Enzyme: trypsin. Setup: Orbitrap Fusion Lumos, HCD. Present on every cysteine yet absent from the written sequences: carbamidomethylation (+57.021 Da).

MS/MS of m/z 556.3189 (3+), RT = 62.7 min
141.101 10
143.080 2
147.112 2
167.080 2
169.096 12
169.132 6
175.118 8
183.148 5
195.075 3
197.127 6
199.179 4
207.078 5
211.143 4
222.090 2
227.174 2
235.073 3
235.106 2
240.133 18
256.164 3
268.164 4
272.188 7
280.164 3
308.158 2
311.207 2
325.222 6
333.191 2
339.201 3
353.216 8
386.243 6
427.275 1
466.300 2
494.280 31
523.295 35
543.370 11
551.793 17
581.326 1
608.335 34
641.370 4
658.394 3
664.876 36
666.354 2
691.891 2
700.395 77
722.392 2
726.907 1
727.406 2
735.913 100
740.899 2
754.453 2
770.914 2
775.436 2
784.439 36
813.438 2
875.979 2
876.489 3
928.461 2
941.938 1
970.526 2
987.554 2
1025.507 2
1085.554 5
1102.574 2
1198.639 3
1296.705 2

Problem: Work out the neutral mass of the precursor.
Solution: The calculation (m/z − 1.00728) × 3 returns 1665.935 Da.

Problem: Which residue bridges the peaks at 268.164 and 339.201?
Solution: Gap of 71.037 observed, consistent with residue mass 71.037 for alanine (A).

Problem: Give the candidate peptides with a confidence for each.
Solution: VPAALIDSEIDVLRR, 99%

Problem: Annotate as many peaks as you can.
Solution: internal PA-CO at 141.101, internal AA at 143.080, internal PA at 169.096, a_2 at 169.132, y_1 at 175.118, b_2 at 197.127, internal LI-CO at 199.179, internal LI at 227.174, internal PAA at 240.133, internal AAL at 256.164, b_3 at 268.164, y_4(2+) at 272.188, a_4 at 311.207, b_4 at 339.201, internal PAAL at 353.216, y_6(2+) at 386.243, y_3-NH3 at 427.275, internal PAALI at 466.300, y_8(2+) at 494.280, y_14(3+) at 523.295, y_4 at 543.370, y_9(2+) at 551.793, internal PAALID at 581.326, y_10(2+) at 608.335, y_5-NH3 at 641.370, y_5 at 658.394, y_11(2+) at 664.876, y_12(2+) at 700.395, y_13-H2O(2+) at 726.907, y_13-NH3(2+) at 727.406, y_13(2+) at 735.913, y_6-NH3 at 754.453, y_14-H2O(2+) at 775.436, y_14(2+) at 784.439, y_8-NH3 at 970.526, y_8 at 987.554, y_9-NH3 at 1085.554, y_9 at 1102.574, y_10-NH3 at 1198.639